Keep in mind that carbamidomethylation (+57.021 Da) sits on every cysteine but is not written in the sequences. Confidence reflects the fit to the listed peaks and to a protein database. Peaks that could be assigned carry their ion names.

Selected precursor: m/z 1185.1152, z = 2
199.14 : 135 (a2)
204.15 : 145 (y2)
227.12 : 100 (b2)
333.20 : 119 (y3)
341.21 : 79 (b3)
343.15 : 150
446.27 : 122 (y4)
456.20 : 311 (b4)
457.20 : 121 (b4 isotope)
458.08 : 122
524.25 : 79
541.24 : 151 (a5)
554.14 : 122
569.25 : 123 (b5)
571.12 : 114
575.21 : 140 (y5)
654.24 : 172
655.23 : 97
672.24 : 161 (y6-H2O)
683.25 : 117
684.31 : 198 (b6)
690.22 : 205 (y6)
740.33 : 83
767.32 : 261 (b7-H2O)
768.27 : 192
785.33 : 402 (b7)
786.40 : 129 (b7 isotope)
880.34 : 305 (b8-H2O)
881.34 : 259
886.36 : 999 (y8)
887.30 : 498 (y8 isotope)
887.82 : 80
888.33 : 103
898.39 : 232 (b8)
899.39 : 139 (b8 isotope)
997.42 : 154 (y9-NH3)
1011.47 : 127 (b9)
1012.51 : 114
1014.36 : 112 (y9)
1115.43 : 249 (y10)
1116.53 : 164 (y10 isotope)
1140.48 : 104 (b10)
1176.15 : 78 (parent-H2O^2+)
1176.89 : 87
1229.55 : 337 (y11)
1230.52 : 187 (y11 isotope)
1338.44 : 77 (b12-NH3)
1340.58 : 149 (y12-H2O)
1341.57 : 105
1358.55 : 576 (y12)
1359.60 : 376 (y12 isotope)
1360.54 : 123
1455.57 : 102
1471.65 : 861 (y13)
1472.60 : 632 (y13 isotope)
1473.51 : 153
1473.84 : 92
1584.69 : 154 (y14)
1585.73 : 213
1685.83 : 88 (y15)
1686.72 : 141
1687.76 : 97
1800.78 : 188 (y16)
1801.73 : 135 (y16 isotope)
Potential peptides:
- LINDLDTIIENTQPVDELEGK, very likely
PTMs: none
Calculated monoisotopic mass: 2368.2010 Da
Precursor mass error: +6.3 ppm
Share of listed intensity explained: 77%
Backbone bonds with an ion: 17 of 20
Source protein: Serine protease FAM111A (Fam111a, Q9D2L9)
Organism: Mus musculus
Precursor neutral mass: 2368.216 Da
Stretches of unproven order: P14-V15, G20-K21

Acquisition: Origin (species): Mus musculus. The study examines how the piRNA pathway directs DNA methylation of young transposons in the male mouse germline, identifying C19ORF84 as a partner of SPOCD1 that links it to the de novo methylation machinery. Immunoprecipitation-mass spectrometry of tagged germline proteins was used to define interactors; this run is an HA-tagged DNMT3L pull-down. The sample was digested using trypsin. Note that the data were acquired on Orbitrap Fusion Lumos with HCD fragmentation. MS2 resolution: low (0.5 m/z tolerance).